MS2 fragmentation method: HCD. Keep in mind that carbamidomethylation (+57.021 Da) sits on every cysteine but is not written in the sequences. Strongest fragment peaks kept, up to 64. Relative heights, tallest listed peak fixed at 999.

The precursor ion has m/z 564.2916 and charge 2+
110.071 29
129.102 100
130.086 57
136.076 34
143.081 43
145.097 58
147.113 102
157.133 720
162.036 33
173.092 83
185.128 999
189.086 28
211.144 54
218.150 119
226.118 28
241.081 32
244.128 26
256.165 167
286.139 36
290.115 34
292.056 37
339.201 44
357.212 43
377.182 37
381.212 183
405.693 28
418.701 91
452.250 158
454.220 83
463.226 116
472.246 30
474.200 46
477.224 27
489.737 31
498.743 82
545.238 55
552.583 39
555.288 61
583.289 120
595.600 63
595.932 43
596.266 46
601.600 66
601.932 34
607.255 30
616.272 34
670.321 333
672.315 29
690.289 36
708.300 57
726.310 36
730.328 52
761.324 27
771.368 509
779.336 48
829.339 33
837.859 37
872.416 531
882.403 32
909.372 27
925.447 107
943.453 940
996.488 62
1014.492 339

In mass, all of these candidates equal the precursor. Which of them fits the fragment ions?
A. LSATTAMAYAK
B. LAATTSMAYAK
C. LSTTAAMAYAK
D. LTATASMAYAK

Choose B, LAATTSMAYAK. The b and y ions that match come to 6 for A, 13 for B, 6 for C and 7 for D.

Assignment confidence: near certain
Explained peaks: 129.102 y(1)-H2O, 130.086 y(1)-NH3, 136.076 imm. Y, 143.081 internal AA, 145.097 internal AT-CO, 147.113 y(1), 157.133 a(2), 173.092 internal AT, 185.128 b(2), 189.086 internal TS, 218.150 y(2), 226.118 internal AAT-H2O, 244.128 internal AAT, 256.165 b(3), 290.115 internal SMA, 339.201 b(4)-H2O, 357.212 b(4), 377.182 y(7)-H2O++, 381.212 y(3), 452.250 y(4), 463.226 y(9)-H2O++, 498.743 y(10)-H2O++, 555.288 p-H2O++, 583.289 y(5), 670.321 y(6), 771.368 y(7), 872.416 y(8), 925.447 y(9)-H2O, 943.453 y(9), 996.488 y(10)-H2O, 1014.492 y(10)